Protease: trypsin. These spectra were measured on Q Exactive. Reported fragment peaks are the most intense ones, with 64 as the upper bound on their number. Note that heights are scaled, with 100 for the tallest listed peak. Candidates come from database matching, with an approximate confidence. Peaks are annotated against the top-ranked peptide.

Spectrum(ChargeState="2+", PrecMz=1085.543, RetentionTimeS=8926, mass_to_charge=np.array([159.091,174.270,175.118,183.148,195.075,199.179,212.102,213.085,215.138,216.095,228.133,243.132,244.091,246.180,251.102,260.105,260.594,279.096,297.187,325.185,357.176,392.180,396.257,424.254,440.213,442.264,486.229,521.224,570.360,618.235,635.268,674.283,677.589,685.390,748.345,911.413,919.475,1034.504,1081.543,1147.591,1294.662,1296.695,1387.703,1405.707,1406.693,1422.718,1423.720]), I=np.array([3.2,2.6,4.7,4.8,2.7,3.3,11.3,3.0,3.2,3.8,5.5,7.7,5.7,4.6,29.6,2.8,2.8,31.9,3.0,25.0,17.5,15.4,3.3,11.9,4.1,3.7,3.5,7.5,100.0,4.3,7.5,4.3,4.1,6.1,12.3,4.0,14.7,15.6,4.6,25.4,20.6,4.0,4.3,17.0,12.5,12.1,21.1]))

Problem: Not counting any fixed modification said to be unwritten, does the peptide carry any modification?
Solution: Nope.

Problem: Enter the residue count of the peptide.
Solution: The peptide is 18 residues long.

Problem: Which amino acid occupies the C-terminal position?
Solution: K = lysine.

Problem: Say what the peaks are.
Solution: 570.360 y5 | 1147.591 y10 | 325.185 int PNL | 1294.662 y11 | 1405.707 y12-NH3 | 1034.504 y9 | 392.180 int YID | 919.475 y8 | 748.345 b6 | 1422.718 y12 | 424.254 int PNLV | 212.102 int PN | 635.268 b5 | 521.224 b4 | 685.390 y6 | 228.133 int NI | 246.180 y2 | 618.235 b5-NH3 | 440.213 int DPNL | 213.085 int DP

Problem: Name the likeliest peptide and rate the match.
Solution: EYIDNIQFLDSFDPNLVK, 98%

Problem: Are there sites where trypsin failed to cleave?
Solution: No missed cleavages.